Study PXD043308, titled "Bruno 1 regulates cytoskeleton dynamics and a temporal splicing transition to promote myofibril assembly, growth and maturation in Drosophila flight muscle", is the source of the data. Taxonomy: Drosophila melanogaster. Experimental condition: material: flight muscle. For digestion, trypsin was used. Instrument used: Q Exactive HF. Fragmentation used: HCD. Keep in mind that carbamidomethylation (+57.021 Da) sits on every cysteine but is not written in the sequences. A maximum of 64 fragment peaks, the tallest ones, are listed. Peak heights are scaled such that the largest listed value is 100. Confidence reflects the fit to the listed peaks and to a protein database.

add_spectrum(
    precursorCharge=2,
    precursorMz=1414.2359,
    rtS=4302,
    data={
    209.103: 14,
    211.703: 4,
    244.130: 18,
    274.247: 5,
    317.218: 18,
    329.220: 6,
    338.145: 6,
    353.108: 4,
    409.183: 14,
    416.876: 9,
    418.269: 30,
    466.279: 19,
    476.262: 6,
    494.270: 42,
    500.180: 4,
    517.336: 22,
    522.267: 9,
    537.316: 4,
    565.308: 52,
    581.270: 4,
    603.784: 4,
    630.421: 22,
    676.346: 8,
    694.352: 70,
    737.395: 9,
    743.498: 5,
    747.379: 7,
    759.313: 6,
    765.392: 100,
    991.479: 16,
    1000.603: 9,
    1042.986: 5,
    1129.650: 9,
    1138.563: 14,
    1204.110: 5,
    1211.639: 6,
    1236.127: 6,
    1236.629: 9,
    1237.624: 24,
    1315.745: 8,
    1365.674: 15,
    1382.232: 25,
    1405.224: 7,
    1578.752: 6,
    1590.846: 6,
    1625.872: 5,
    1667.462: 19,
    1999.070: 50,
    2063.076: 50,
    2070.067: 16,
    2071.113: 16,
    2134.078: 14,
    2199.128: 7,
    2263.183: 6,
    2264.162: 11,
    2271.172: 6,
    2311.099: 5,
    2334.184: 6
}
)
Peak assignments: b8 = 765.392; b7 = 694.352; b6 = 565.308; y18 = 2063.076; y18-CH4SO = 1999.070; b5 = 494.270; y4 = 418.269; precursor-CH4SO 2+ = 1382.232; b12 = 1237.624; y5 = 517.336; y6 = 630.421; a5 = 466.279; y3 = 317.218; b3 = 244.130; b10 = 991.479; b13 = 1365.674; y19 = 2134.078; int(HAEA) = 409.183; int(HA) = 209.103; b11 = 1138.563; y22 2+ M+1 = 1236.629; a8 = 737.395; y9 = 1000.603; y10 = 1129.650; y12 = 1315.745; b7-H2O = 676.346; b8-H2O = 747.379; precursor-H2O 2+ = 1405.224; y14 = 1590.846; y20 = 2263.183; int(HAE) = 338.145; b5-H2O = 476.262; y21 = 2334.184; y22 2+ = 1236.127; b19 2+ = 1042.986; y7 = 743.498; b21 = 2311.099; a6 = 537.316
Plausible peptides:
- TAAIHAEAPEFVQM(+15.99)SVEQEILVTGIK - confident, 99%
PTMs: oxidation on M14
Calculated mass: 2826.4473 Da
Precursor mass error: +3.5 ppm
Protein match: ATP synthase subunit beta, mitochondrial (ATPsynbeta, Q05825)
Protein positions: 140-165
Organism: Drosophila melanogaster
Observed mass: 2826.457 Da